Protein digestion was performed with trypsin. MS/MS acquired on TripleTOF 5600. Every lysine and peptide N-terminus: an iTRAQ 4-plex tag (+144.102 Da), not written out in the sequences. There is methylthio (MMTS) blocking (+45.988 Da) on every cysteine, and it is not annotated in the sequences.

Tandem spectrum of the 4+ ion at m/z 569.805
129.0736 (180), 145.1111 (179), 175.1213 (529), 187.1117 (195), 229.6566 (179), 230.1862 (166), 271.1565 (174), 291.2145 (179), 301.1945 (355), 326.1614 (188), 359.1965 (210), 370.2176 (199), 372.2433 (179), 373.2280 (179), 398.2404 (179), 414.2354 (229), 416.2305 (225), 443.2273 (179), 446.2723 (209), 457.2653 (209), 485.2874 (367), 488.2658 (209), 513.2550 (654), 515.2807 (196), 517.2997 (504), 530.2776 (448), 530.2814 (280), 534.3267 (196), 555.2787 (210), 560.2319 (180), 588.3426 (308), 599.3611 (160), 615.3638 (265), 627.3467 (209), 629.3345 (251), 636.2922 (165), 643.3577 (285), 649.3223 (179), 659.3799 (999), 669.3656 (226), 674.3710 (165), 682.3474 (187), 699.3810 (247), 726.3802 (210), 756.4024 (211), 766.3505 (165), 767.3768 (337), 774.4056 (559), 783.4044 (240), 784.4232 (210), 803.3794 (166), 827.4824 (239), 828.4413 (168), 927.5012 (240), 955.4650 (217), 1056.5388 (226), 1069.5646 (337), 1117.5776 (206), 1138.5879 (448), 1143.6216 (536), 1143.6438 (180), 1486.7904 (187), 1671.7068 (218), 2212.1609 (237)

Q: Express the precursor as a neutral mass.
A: The expression (m/z − 1.00728) × 4 evaluates to 2275.191 Da.

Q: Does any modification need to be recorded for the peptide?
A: Yes, namely oxidation on M5.

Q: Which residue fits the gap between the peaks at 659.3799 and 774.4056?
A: They sit 115.0257 apart, and that matches aspartate (D) (residue mass 115.0269).

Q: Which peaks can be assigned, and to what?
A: {"175.1213": "y1", "446.2723": "y4", "517.2997": "y5", "588.3426": "y6", "659.3799": "y7", "774.4056": "y8", "1143.6438": "y10", "1486.7904": "y14", "530.2814": "b3", "643.3577": "b4", "756.4024": "y8-H2O", "515.2807": "y9-NH3++", "513.2550": "b3-NH3", "615.3638": "a4"}

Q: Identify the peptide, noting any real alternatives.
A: NRDLM[Oxidation]GATNPKDAAAGTIR [99%]

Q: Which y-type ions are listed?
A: y1, y4, y5, y6, y7, y8, y10 and y14.

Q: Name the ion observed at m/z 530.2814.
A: For m/z 530.2814, the assignment is b3: the first 3 residues (NRD), charge 1+.

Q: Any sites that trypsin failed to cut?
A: 2, after R2 and K11.

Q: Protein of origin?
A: Nucleoside diphosphate kinase (ndk, B5EJE9), residues 86 to 104.